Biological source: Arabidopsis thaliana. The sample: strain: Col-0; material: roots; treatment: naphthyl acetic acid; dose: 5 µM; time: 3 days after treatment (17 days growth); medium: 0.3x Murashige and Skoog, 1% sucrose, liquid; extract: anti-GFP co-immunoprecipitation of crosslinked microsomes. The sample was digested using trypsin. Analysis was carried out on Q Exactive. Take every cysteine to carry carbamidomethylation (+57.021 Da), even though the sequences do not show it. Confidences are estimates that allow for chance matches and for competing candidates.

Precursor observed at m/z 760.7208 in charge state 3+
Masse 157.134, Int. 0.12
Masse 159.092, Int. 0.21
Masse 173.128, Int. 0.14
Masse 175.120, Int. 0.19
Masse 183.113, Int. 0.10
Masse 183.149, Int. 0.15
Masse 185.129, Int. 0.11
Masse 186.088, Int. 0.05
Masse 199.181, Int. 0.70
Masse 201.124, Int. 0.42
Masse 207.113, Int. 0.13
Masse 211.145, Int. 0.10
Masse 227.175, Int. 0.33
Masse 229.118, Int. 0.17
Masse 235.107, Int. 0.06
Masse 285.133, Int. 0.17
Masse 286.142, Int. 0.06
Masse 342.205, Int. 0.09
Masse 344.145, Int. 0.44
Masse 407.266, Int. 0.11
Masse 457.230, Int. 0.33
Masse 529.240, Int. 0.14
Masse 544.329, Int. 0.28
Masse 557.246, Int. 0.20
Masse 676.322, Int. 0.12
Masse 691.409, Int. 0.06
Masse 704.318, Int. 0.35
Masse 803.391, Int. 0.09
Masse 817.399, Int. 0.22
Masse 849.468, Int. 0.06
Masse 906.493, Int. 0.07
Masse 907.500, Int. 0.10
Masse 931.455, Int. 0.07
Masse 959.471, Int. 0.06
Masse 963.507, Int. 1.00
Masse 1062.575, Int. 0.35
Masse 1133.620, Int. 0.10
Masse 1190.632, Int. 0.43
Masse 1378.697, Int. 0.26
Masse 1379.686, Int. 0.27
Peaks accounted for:
  407.266 y3+ +FIK
  544.329 y4+ +H
  849.468 y7+ +SAF
  906.493 y8+ +G
  963.507 y9+ +G
  1062.575 y10+ +V
  1133.620 y11+ +A
  1190.632 y12+ +G
  1378.697 y14+ +GM
  227.175 b2+ +IL
  342.205 b3+ +D
  457.230 b4+ +D
  959.471 b10+
  199.181 a2+
  186.088 internal GGA
  201.124 internal LD-CO
  229.118 internal LD
  285.133 internal FH
  286.142 internal DIG
  344.145 internal LDD
Peptide call: ILDDIGGAFGMGAVGGSAFHFIK
How sure: 0.99
PTMs: none | Calculated monoisotopic mass: 2279.1409 Da | Mass error: -0.1 ppm | Bonds covered: 13 of 22 | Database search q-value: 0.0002 | Order not fixed by the main ion series: I5-F9, S17-F19, F21-K23